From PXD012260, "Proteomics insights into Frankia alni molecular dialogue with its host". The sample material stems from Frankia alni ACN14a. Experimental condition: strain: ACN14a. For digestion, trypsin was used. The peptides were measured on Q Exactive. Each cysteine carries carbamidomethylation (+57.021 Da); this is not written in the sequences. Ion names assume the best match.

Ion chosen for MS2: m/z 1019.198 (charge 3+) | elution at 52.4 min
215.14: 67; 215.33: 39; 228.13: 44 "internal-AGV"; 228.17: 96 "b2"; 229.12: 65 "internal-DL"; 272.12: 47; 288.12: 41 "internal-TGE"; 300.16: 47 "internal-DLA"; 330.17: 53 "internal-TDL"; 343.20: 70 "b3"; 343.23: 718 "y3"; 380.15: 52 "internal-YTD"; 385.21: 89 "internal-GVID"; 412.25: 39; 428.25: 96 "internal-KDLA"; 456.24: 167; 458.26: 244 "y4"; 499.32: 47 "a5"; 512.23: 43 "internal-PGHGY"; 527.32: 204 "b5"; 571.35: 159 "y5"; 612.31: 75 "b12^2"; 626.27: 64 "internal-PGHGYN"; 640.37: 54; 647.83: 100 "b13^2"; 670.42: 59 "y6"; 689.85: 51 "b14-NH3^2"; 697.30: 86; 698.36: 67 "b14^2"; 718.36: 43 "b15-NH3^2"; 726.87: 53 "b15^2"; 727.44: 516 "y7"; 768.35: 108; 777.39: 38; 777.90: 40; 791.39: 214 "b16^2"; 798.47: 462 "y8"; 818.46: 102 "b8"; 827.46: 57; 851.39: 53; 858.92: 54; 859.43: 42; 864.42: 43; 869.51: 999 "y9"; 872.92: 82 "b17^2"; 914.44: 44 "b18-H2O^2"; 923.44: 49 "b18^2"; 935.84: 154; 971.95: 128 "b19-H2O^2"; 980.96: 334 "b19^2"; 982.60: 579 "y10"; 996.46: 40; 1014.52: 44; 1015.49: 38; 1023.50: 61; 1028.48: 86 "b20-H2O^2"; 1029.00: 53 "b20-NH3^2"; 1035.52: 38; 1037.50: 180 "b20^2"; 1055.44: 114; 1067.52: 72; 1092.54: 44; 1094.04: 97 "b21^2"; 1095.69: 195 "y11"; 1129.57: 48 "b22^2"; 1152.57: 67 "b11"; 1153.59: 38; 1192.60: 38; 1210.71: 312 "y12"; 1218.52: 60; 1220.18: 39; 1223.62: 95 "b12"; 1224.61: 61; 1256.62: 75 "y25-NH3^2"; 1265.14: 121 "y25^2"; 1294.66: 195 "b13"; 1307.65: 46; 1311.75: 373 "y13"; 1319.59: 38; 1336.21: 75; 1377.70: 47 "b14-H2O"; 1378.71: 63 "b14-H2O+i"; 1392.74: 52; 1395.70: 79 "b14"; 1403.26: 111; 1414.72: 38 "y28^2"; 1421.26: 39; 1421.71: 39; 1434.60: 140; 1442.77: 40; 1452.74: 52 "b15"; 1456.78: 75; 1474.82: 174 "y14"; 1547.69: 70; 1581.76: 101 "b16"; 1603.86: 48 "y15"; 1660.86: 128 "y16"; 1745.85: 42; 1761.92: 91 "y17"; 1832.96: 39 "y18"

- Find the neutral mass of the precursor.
  Computed: 3054.572 Da. Method: (m/z − 1.00728) × 3.

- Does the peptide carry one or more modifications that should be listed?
  No modifications to list.

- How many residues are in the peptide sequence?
  It has 30 residues.

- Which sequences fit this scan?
  VKDLAPGHGYNAATGEYTDLIAAGVIDPVK
Reliability: confident, 99%

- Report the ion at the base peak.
  You are looking at y9 at m/z 869.51, which corresponds to the last 9 residues (AAGVIDPVK), charge 1+.

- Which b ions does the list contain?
  b2, b3, b5, b8, b11, b12, b13, b14, b15, b16, b17, b18, b19, b20, b21 and b22.

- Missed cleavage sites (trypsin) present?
  Count: 1. Location: after K2.